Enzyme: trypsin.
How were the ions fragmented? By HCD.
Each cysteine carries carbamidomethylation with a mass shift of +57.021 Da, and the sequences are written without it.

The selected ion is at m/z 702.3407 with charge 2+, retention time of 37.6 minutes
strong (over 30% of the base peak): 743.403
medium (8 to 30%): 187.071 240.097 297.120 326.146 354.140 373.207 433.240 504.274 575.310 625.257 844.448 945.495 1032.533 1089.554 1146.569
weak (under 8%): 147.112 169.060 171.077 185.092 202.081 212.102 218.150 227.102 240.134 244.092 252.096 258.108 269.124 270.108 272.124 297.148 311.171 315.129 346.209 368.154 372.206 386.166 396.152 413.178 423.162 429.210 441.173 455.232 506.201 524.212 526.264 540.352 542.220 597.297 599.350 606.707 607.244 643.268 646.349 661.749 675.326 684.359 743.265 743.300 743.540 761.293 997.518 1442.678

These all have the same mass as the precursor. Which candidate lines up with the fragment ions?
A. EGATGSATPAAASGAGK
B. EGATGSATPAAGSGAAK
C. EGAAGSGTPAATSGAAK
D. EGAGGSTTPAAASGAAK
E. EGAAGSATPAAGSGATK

Answer: D (EGAGGSTTPAAASGAAK). b and y ions that find a matching peak: 4 for A, 7 for B, 8 for C, 17 for D and 5 for E.

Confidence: almost certain
What each peak is: 147.11 -> y1 | 169.06 -> b2-H2O | 187.07 -> b2 | 202.08 -> int(GGS) | 218.15 -> y2 | 240.10 -> b3-H2O | 240.13 -> int(PAA) | 258.11 -> b3 | 297.12 -> b4-H2O | 311.17 -> int(PAAA) | 315.13 -> b4 | 346.21 -> y4 | 354.14 -> b5-H2O | 372.21 -> y9 2+ | 433.24 -> y5 | 441.17 -> b6-H2O | 504.27 -> y6 | 542.22 -> b7-H2O | 575.31 -> y7 | 643.27 -> b8-H2O | 646.35 -> y8 | 743.40 -> y9 | 844.45 -> y10 | 945.50 -> y11 | 1032.53 -> y12 | 1089.55 -> y13 | 1146.57 -> y14